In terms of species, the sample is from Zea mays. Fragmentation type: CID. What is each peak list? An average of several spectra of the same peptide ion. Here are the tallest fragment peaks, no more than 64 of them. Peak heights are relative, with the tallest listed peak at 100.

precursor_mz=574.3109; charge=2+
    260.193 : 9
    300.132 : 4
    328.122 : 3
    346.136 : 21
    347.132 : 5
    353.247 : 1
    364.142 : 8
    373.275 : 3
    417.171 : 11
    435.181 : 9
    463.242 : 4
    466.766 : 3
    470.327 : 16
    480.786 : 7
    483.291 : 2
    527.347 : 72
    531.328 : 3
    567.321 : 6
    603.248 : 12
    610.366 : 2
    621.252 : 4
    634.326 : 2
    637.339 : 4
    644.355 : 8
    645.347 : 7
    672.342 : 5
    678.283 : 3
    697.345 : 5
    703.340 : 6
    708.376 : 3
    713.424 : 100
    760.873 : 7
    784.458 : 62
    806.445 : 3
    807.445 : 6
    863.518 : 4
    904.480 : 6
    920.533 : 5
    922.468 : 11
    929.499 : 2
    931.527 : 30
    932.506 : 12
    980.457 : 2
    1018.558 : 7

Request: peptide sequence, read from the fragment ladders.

From precursor m/z 574.3109 and charge 2+, the neutral mass comes to 1146.607 Da.

Reading from the C-terminal end, the y series starts at water plus a proton (19.018):
y2 260.193: +241.175 = a gap (could be K + L/I, in either order)
y3 373.275: +113.082 = L/I
y4 470.327: +97.052 = P
y5 527.347: +57.020 = G
y6 713.424: +186.077 = W
y7 784.458: +71.034 = A
y8 931.527: +147.069 = F
y9 1018.558: +87.031 = S
Taking the last y ion from MH+ leaves 129.06 = E

For the b series, read from the N-terminus and start from a proton (1.007):
b? 364.142: +363.135 = residues left unassigned
b? 435.181: +71.039 = A
b? 621.252: +186.071 = W
b? 678.283: +57.031 = G

So far the sequence reads ESFAWGPL[gap 241.175], with masses in place of the unread parts. Any L could be I.

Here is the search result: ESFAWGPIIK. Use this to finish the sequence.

- IK: calculated 241.179, observed 241.175
Calculated mass 1146.607 Da; observed 1146.607 Da.

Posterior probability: 99%
Annotated peaks: 260.193 [y2]; 373.275 [y3]; 470.327 [y4]; 527.347 [y5]; 713.424 [y6]; 784.458 [y7]; 931.527 [y8]; 1018.558 [y9]; 364.142 [b3]; 435.181 [b4]; 621.252 [b5]; 678.283 [b6]; 346.136 [b3-H2O]; 417.171 [b4-H2O]; 603.248 [b5-H2O]